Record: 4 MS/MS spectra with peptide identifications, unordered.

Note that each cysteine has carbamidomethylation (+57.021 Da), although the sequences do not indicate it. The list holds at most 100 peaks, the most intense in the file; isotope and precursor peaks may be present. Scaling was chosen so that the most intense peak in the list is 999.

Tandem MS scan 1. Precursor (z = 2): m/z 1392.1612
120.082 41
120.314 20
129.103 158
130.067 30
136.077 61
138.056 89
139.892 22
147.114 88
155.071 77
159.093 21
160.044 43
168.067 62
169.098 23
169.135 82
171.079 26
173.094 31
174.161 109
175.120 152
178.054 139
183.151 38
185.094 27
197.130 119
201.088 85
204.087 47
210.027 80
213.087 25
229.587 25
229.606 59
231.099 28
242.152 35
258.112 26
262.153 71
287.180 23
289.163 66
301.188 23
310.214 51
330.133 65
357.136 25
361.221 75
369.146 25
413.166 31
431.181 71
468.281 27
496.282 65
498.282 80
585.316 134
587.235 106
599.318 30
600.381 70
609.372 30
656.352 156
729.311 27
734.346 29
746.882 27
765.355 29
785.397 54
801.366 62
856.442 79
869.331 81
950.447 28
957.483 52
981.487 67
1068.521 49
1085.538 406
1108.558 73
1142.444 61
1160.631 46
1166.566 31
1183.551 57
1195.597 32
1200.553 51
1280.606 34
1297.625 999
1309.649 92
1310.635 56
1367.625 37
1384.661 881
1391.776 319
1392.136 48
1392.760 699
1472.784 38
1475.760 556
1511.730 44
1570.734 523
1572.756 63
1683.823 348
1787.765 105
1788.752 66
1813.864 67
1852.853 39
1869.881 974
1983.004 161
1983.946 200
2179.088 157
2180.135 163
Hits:
  AEETSSPVIGELWSPDQTAEASHVSR	99%
Peak labels: y12 at 1297.63 | y17 at 1869.88 | y13 at 1384.66 | y14 at 1570.73 | y10 at 1085.54 | y15 at 1683.82 | y20 at 2179.09 | y6 at 656.35 | y1 at 175.12 | y5 at 585.32 | internal-PV at 197.13 | b6-H2O at 587.24 | b2 at 201.09 | internal-PV-CO at 169.14 | y4 at 498.28 | y8 at 856.44 | y3 at 361.22 | y2 at 262.15 | b4 at 431.18 | b3 at 330.13 | internal-PVIGE at 496.28 | b8 at 801.37 | y11-NH3 at 1183.55 | y7 at 785.40 | y9 at 957.48 | internal-PVI at 310.21 | y11 at 1200.55 | y10-NH3 at 1068.52 | y17-NH3 at 1852.85 | y13-NH3 at 1367.63 | y12-NH3 at 1280.61 | b12-H2O at 1195.60 | b4-H2O at 413.17 | a2 at 173.09 | internal-ET at 231.10 | internal-SP at 185.09 | internal-PD at 213.09 | immonium W at 159.09

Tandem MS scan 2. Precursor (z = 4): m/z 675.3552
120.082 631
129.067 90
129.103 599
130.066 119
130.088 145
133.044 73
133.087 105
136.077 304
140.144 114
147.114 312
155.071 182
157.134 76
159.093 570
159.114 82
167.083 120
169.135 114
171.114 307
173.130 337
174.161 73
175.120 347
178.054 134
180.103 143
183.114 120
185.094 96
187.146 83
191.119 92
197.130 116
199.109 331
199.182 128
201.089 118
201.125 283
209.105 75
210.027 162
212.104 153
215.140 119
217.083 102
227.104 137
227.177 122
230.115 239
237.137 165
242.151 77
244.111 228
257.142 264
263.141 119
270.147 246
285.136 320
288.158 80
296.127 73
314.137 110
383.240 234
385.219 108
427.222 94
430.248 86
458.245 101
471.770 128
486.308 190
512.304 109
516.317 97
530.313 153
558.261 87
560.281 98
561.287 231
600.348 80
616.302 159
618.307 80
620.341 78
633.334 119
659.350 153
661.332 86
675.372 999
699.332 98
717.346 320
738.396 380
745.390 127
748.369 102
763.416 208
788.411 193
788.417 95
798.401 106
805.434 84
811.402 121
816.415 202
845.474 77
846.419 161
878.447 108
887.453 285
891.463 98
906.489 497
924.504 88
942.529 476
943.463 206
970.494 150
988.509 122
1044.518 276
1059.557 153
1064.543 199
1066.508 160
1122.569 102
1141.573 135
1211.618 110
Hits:
  TPPTANHPVEPVTSVTQPSELLQQK	90%
Peak labels: y1-H2O at 129.10 | y8 at 942.53 | b2 at 199.11 | y1 at 147.11 | a2 at 171.11 | b10 at 1044.52 | b8 at 816.42 | a8 at 788.41 | y1-NH3 at 130.09 | b11 at 1141.57 | y8++ at 471.77 | y3-H2O at 385.22 | b8-H2O at 798.40 | b9++ at 458.25 | y4 at 516.32 | y7 at 845.47

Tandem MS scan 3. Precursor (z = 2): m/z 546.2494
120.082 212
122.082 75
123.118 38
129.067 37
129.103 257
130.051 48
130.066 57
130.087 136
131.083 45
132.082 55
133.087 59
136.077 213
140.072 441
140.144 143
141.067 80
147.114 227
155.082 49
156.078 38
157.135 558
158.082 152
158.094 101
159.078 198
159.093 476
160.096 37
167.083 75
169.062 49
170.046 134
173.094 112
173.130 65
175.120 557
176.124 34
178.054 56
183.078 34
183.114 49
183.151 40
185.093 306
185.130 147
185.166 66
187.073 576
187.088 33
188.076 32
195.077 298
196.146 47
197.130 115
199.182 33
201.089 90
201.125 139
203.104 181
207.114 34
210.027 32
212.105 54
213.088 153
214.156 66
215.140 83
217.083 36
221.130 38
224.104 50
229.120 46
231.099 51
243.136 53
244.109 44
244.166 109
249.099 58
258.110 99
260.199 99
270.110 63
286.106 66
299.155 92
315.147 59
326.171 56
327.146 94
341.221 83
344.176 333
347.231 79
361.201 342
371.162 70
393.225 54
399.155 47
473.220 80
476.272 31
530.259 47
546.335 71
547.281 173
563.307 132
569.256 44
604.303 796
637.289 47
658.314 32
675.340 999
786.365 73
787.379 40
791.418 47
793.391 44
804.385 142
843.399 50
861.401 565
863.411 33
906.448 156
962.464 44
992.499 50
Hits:
  ETGEAGWWR	99%
Peak labels: y5 at 675.34 | y4 at 604.30 | y7 at 861.40 | y1 at 175.12 | immonium W at 159.09 | y2 at 361.20 | y2-NH3 at 344.18 | a2 at 203.10 | b2-H2O at 213.09 | y6 at 804.39 | y1-NH3 at 158.09 | internal-GEA at 258.11 | y8-NH3++ at 473.22 | b3-H2O at 270.11 | internal-AGW at 315.15 | b2 at 231.10 | y7-H2O at 843.40 | b4-H2O at 399.16 | y3-NH3 at 530.26 | immonium W M+1 at 160.10 | y1 M+1 at 176.12 | y5-NH3 at 658.31

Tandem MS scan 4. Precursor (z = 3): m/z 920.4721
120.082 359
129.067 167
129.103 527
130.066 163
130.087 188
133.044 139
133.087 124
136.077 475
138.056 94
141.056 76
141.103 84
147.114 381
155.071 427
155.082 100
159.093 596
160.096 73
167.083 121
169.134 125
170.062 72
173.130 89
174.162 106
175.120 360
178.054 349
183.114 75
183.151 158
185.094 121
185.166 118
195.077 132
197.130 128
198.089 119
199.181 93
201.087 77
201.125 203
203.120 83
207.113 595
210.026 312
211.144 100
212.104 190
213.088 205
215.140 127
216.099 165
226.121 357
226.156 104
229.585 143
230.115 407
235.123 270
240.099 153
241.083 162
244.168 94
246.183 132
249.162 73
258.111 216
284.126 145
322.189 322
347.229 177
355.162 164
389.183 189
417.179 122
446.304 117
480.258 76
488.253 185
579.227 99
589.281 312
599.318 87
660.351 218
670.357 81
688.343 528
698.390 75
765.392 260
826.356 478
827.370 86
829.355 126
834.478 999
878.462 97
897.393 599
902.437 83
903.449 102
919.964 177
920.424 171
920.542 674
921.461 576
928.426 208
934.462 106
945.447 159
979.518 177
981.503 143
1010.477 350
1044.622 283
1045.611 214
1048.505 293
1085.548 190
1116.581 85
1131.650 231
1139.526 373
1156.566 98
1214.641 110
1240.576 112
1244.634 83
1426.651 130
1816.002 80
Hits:
  QEPGEAPHVPATGAASQSPLPQYVTVK	90%
Peak labels: y7 at 834.48 | y1-H2O at 129.10 | immonium Y at 136.08 | a2 at 230.12 | y1 at 147.11 | internal-PGEAPH at 589.28 | y9 at 1044.62 | y10 at 1131.65 | b2 at 258.11 | b9-NH3 at 928.43 | internal-PQY at 389.18 | y1-NH3 at 130.09 | internal-PQYV at 488.25 | y3 at 347.23 | b3 at 355.16 | b2-NH3 at 241.08 | b9 at 945.45 | b2-H2O at 240.10 | internal-EPG at 284.13 | y2 at 246.18 | y4-NH3++ at 215.14 | b8-NH3 at 829.36 | y4 at 446.30 | internal-PLPQYV at 698.39

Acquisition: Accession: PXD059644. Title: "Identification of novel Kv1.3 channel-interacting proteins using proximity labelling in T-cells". Sampled organism(s): Homo sapiens. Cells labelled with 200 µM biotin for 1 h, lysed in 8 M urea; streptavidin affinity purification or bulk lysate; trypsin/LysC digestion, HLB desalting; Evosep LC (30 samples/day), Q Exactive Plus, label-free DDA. Enzyme used for proteolysis: trypsin. Fragment peaks have been charge-reduced to 1+ wherever their charge could be determined.